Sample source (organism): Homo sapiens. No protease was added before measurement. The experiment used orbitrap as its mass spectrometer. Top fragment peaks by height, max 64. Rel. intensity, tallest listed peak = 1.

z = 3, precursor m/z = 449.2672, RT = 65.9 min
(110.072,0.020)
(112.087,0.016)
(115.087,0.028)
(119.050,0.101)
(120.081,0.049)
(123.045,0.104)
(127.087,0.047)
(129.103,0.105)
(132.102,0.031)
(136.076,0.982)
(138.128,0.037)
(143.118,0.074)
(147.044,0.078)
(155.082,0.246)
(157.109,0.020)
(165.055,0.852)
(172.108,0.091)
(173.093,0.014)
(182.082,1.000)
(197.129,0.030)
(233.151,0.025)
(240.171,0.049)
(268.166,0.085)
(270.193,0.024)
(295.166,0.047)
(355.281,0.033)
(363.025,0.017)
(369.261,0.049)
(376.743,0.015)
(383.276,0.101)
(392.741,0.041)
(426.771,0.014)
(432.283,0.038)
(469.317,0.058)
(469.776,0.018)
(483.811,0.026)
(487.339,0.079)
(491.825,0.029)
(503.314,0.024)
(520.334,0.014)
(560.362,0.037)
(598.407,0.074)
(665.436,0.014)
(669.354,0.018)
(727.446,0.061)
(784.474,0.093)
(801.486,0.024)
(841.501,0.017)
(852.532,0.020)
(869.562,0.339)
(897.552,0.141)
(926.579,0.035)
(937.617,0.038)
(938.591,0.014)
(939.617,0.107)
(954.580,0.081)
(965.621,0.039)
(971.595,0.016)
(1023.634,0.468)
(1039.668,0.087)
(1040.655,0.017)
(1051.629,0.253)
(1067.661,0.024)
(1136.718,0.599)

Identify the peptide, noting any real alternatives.
RIISKEGIPGLY (confident)

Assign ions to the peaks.
182.082 = y1+; 295.166 = y2+; 270.193 = b2+; 383.276 = b3+; 598.407 = b5+; 727.446 = b6+; 784.474 = b7+; 392.741 = b7++; 897.552 = b8+; 1051.629 = b10+; 127.087 = b2-NH3++; 355.281 = a3+; 869.562 = a8+; 1023.634 = a10+; 268.166 = internal GIP; 112.087 = imm(R-NH3); 136.076 = imm(Y)